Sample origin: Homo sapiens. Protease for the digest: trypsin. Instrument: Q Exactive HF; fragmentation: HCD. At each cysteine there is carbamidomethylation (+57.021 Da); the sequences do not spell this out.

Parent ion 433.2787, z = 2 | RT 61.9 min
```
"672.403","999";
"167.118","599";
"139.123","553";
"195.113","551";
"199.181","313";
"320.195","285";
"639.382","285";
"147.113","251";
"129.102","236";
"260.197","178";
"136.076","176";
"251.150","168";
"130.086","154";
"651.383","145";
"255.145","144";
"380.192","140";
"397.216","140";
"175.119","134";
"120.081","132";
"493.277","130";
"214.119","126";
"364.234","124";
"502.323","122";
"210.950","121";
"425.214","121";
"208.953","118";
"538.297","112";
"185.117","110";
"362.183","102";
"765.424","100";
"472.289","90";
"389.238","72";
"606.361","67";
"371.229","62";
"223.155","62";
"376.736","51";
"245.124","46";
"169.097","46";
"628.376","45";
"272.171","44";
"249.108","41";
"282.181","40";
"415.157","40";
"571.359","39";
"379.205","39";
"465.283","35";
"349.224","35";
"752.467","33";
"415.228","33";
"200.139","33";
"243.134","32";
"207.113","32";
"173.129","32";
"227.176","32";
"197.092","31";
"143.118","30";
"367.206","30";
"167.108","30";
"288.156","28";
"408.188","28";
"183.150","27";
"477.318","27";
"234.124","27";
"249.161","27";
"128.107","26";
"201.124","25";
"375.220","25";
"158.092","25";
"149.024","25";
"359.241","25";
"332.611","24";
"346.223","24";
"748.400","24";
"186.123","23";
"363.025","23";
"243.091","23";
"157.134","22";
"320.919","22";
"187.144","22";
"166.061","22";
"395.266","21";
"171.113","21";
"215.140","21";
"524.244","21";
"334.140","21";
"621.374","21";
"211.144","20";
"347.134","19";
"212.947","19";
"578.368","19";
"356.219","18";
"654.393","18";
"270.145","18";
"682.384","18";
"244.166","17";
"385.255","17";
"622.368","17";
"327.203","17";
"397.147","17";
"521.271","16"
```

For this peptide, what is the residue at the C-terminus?
K, that is, lysine.

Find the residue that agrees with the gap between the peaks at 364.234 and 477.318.
Here the gap is 113.084, a match for leucine or isoleucine (L/I) with its residue mass of 113.084.

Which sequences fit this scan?
LIHLEIK (very high, 99%)

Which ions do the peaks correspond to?
y1 (147.113), y2 (260.197), y3 (389.238), y4 (502.323), y5 (639.382), y5++ (320.195), y6 (752.467), y6++ (376.736), b2 (227.176), b3 (364.234), b4 (477.318), b5 (606.361), y1-H2O (129.102), y1-NH3 (130.086), y3-H2O (371.229), y5-H2O (621.374), b3-H2O (346.223), a2 (199.181), a5 (578.368), internal LEI (356.219), internal HLE-H2O (362.183), internal HLE (380.192), internal IHLE (493.277)

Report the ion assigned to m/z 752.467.
Ion y6 is the peak at m/z 752.467: the last 6 residues (IHLEIK), charge 1+.

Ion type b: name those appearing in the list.
b2, b3, b4 and b5.

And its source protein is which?
Dual specificity mitogen-activated protein kinase kinase 1 (MAP2K1, Q02750), residues 98 to 104; it is shared, with other genes numbering 2.

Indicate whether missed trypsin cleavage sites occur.
No missed cleavages.